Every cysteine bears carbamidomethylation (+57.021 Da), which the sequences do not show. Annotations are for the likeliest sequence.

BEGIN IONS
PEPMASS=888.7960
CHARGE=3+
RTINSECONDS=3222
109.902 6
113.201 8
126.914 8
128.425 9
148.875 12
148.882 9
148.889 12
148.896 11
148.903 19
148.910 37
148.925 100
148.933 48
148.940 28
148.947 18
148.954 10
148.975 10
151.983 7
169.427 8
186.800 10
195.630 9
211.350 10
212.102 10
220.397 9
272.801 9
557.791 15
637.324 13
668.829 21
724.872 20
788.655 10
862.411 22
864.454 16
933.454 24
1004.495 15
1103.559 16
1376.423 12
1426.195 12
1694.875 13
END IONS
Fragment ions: 862.411 = y8; 933.454 = y9; 1004.495 = y10; 1103.559 = y11; 637.324 = b6; 864.454 = b8; 724.872 = b14 2+
What it could be:
1. VSVHDVINPSTGELIVAAGEEITEGK (good, 90%)
Modifications: none; Formula: C115H190N30O42; Explained intensity: 20%; Observed mass: 2663.366 Da

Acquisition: The material is from Prevotella intermedia ATCC 25611 = DSM 20706. Sample conditions: strain: ATCC 25611. The proteins were cleaved with trypsin. Acquisition was done on Orbitrap Fusion Lumos.